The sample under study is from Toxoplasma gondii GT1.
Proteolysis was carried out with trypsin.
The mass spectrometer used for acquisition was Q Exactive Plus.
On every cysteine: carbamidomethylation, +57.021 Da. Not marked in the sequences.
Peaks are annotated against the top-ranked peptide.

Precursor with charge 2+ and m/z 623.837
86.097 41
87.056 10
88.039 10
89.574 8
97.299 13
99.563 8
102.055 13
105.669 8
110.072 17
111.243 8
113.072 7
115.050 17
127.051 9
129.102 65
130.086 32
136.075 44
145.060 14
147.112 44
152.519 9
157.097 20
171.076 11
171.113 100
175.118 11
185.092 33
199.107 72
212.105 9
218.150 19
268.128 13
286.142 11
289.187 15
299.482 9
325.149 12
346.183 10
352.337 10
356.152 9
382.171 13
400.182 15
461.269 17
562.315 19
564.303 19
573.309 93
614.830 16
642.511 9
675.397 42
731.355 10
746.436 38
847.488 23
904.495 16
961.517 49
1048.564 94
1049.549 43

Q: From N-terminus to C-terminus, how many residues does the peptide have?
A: Peptide length = 14 residues.

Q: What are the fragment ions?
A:
* 86.097 = imm(L/I)
* 87.056 = int GG-28
* 115.050 = int GG
* 127.051 = int SG-18
* 129.102 = y1-18
* 130.086 = y1-17
* 145.060 = int SG
* 147.112 = y1
* 157.097 = int PS-28
* 171.113 = a2
* 185.092 = int PS
* 199.107 = b2
* 218.150 = y2
* 268.128 = b3-18
* 286.142 = b3
* 289.187 = y3
* 325.149 = b4-18
* 382.171 = b5-18
* 400.182 = b5
* 461.269 = y5
* 562.315 = y6
* 564.303 = y13-18^2
* 573.309 = y13^2
* 614.830 = precursor-18^2
* 675.397 = y7
* 746.436 = y8
* 847.488 = y9
* 904.495 = y10
* 961.517 = y11
* 1048.564 = y12

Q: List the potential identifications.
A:
#1 TPSGGTALTTAAAK: 0.99

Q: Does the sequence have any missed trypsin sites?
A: Zero.

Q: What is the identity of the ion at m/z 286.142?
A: m/z 286.142 is due to b3, that is, the first 3 residues (TPS), charge 1+.

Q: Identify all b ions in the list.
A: b2, b3 and b5.

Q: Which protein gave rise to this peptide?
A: Ankyrin repeat-containing protein (TGGT1_219210, S7V1L4), residues 152 to 165.